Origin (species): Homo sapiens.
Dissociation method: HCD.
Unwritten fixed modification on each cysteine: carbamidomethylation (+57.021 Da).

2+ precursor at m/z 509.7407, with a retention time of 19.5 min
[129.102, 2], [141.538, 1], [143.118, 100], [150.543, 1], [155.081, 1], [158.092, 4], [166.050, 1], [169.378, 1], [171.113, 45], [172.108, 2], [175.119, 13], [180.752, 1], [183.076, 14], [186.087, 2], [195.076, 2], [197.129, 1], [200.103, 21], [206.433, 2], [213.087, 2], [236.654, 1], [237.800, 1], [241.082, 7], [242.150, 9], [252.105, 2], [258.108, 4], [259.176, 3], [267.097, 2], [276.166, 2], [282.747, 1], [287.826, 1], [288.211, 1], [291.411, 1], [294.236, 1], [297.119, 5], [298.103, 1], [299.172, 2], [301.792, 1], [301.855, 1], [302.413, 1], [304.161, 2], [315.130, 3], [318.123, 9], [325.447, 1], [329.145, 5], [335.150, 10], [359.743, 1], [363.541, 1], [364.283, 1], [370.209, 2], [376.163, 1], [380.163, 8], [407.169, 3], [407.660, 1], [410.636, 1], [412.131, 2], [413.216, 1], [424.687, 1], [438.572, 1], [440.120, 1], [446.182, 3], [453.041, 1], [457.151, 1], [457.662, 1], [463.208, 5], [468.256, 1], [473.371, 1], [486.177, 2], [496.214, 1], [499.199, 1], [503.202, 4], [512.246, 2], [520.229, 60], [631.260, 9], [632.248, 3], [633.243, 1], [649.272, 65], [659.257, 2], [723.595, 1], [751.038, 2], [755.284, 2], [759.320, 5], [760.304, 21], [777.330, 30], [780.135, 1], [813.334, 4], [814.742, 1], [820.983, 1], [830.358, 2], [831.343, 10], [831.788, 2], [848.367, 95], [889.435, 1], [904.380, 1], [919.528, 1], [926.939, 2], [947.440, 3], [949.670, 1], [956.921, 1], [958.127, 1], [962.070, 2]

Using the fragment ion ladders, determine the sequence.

Neutral precursor mass: 1017.467 Da, from m/z 509.7407 at charge 2+.

y series, reading in from the C-terminus, initial value water plus a proton (19.018):
y1 175.119: +156.101 = R
y2 335.150: +160.031 = C(+57.02)
y3 463.208: +128.058 = Q
y4 520.229: +57.021 = G
y5 649.272: +129.043 = E
y6 777.330: +128.058 = Q
y7 848.367: +71.037 = A
y8 947.440: +99.073 = V
Going from the last y ion to the whole peptide (MH+): 71.03 = A

b series, read from the N-terminus, beginning at a proton (1.007):
b2 171.113: +170.106 = possibly A + V, or G + L/I
b3 242.150: +71.037 = A
b4 370.209: +128.059 = Q

Calculated mass 1017.466 Da; matched peptide AVAQEGQCR.

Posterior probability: 0.99
Assigned peaks:
ion	m/z
y(1) +R	175.119
y(2) +C	335.150
y(3) +Q	463.208
y(4) +G	520.229
y(5) +E	649.272
y(6) +Q	777.330
y(7) +A	848.367
y(7)^2+	424.687
y(8) +V	947.440
b(2) +AV	171.113
b(3) +A	242.150
b(4) +Q	370.209
y(1)-NH3	158.092
y(2)-NH3	318.123
y(3)-NH3	446.182
y(4)-NH3	503.202
y(4)-NH3^2+	252.105
y(5)-H2O	631.260
y(5)-NH3	632.248
y(6)-H2O	759.320
y(6)-NH3	760.304
y(6)-H2O^2+	380.163
y(7)-H2O	830.358
y(7)-NH3	831.343
a(2)	143.118
internal AQ-CO	172.108
internal GQ	186.087
internal AQ	200.103
internal QE	258.108
internal QEG-H2O	297.119
internal VAQ	299.172
internal QEG	315.130
internal AQE	329.145